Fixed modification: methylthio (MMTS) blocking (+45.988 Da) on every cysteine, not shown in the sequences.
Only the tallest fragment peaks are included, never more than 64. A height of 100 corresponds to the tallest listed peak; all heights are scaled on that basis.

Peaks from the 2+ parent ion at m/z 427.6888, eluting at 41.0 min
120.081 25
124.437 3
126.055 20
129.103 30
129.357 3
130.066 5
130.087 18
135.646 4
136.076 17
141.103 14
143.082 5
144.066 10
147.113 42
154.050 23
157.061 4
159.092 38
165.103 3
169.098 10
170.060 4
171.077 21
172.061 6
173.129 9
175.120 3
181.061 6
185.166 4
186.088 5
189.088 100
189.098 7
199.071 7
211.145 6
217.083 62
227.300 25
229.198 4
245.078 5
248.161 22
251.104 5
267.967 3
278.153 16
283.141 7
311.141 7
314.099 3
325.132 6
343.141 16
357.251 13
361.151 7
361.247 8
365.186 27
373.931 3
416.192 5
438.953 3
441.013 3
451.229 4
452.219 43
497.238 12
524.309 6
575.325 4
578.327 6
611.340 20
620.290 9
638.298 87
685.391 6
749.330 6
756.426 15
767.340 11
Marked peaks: y1 +K 147.113; y2 +M 278.153; y3 +S 365.186; y4 +S 452.219; y5 +W 638.298; y6 +E 767.340; b2 +SE 217.083; y1-H2O 129.103; y1-NH3 130.087; y5-H2O 620.290; y5-NH3(2+) 311.141; y6-H2O 749.330; b2-H2O 199.071; a2 189.088; WSS-H2O internal 343.141; WSS internal 361.151; imm(W) 159.092
Candidate sequences:
- SEWSSMK 99%
Calculated monoisotopic mass: 853.3640 Da
Matched intensity: 57%
Bonds covered: 6 of 6
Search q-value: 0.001
Protein: Inosine-5'-monophosphate dehydrogenase 2 (At1g16350, Q9SA34)
Position in protein: 148-154
Order not shown by the fragments: none

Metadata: Derived from Arabidopsis thaliana. Conditions of this sample: strain: Col-0; material: seedlings, 7-day-old; extract: streptavidin pull-down of biotinylated proteins, on-bead trypsin digest. Digestion was done with trypsin. Instrument and fragmentation method: Orbitrap Exploris 480, HCD.